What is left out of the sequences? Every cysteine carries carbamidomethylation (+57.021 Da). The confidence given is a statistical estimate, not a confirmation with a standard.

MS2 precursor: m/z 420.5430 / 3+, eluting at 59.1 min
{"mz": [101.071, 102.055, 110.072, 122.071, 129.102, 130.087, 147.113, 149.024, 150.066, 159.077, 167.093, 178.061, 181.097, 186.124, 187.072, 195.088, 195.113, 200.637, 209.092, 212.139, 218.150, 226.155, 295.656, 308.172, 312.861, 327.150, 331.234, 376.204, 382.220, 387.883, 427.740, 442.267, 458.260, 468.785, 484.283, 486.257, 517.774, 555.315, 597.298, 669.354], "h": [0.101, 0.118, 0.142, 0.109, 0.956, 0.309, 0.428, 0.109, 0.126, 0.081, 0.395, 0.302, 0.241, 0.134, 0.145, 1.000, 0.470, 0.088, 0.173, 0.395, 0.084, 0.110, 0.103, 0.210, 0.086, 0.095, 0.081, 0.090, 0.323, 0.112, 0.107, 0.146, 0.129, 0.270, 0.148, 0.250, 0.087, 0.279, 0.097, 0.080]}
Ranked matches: {"GHLGKNPS[+79.9663]LEK": 0.99}
Chemical formula: C51H87N16O19P | Theoretical neutral mass: 1258.6071 Da | Precursor mass error: +0.1 ppm | Intensity explained: 54% | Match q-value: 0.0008 | From protein: Large ribosomal subunit protein uL10 (rplp-0, Q93572) | Position in protein: 67-77 | Stretches of unproven order: G1-H2, G4-N6, P7-E10
Identified fragments:
m/z 195.09: b2
m/z 129.10: y1-18
m/z 147.11: y1
m/z 167.09: a2
m/z 130.09: y1-17
m/z 555.32: y5-98
m/z 308.17: b3
m/z 484.28: y9-98(2+)
m/z 110.07: Imm-H
m/z 186.12: int(GK)
m/z 458.26: y4-98
m/z 102.06: Imm-E
m/z 387.88: parent-98(3+)
m/z 427.74: y8-98(2+)
m/z 295.66: b6-17(2+)
m/z 327.15: y5(2+)
m/z 669.35: y6-98

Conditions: The sample was prepared from Caenorhabditis elegans. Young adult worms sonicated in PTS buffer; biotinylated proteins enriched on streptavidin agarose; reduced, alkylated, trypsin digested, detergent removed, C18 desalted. Experimental condition: material: whole animals, neuronal proteins labelled by TurboID; genotype: pkc-1(nj3) loss of function; pan-neuronal TurboID; time: young adult; extract: streptavidin-enriched proteins, phosphopeptides. Digestion: trypsin. Recorded with HCD fragmentation (instrument: Q Exactive HF).